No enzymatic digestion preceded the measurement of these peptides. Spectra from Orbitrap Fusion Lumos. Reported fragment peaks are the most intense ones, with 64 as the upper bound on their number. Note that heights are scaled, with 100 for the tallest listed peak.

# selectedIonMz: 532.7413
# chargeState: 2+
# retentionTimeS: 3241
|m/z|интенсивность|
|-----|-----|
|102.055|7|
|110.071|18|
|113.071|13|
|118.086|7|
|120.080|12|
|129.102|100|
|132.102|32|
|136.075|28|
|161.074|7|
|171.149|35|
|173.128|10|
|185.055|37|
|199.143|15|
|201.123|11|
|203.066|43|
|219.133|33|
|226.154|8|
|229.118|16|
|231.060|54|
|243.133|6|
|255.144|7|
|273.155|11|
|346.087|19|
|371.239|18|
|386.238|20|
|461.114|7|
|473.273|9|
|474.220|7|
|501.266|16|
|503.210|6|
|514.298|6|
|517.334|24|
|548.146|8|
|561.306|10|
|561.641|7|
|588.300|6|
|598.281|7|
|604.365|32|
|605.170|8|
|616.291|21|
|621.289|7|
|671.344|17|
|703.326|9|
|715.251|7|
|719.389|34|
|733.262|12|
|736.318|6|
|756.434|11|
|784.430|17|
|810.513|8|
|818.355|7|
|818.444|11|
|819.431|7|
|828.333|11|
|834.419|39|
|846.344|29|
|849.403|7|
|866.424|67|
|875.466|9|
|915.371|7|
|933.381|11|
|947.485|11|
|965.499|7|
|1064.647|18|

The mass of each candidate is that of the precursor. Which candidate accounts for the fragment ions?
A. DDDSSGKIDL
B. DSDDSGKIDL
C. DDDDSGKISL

Answer: C (DDDDSGKISL).

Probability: 0.99
Fragment annotation:
y_1	132.102
y_2-H2O	201.123
a_2	203.066
y_2	219.133
b_2	231.060
internal-SGK-H2O	255.144
internal-SGK	273.155
b_3	346.087
internal-SGKI	386.238
b_4	461.114
y_5	517.334
b_5	548.146
y_6	604.365
b_6	605.170
b_7-H2O	715.251
y_7	719.389
b_7	733.262
a_8	818.355
b_8-H2O	828.333
y_8	834.419
b_8	846.344
b_9-H2O	915.371
b_9	933.381